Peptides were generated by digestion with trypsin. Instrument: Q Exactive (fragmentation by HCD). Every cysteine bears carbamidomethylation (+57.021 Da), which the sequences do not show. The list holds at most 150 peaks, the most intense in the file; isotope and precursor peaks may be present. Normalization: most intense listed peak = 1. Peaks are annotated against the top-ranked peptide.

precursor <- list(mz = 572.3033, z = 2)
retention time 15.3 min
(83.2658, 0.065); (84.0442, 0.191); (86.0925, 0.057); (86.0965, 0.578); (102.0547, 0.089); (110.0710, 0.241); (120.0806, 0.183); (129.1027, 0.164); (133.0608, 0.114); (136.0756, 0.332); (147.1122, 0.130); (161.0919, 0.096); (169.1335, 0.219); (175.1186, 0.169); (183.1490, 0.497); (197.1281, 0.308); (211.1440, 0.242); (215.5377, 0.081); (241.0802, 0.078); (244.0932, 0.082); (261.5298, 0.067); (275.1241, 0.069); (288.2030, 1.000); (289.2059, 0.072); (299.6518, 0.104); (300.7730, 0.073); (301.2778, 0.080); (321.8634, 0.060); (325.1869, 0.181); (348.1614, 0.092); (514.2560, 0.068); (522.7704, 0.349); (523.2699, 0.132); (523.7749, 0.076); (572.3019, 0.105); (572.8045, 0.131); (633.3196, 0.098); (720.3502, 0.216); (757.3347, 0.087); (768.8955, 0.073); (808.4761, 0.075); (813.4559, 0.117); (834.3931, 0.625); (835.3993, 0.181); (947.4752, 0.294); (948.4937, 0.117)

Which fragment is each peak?
y1 +R = 175.1186; y2 +L = 288.2030; y5 +ETD = 633.3196; y6 +S = 720.3502; y7 +N = 834.3931; y8 +L = 947.4752; y9(2+) +P = 522.7704; b2 +VP = 197.1281; y9-NH3(2+) = 514.2560; a2 = 169.1335; parent(2+) = 572.3019; internal PL-CO = 183.1490; internal PL = 211.1440; internal PLN = 325.1869; imm. E-H2O = 84.0442; imm. L/I = 86.0965; imm. E = 102.0547; y2 iso1 = 289.2059; y9(2+) iso1 = 523.2699; y9(2+) iso2 = 523.7749; parent(2+) iso1 = 572.8045; y7 iso1 = 835.3993

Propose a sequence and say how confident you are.
VPLNSETDLR (99%)

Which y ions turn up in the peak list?
y1, y2, y5, y6, y7, y8 and y9.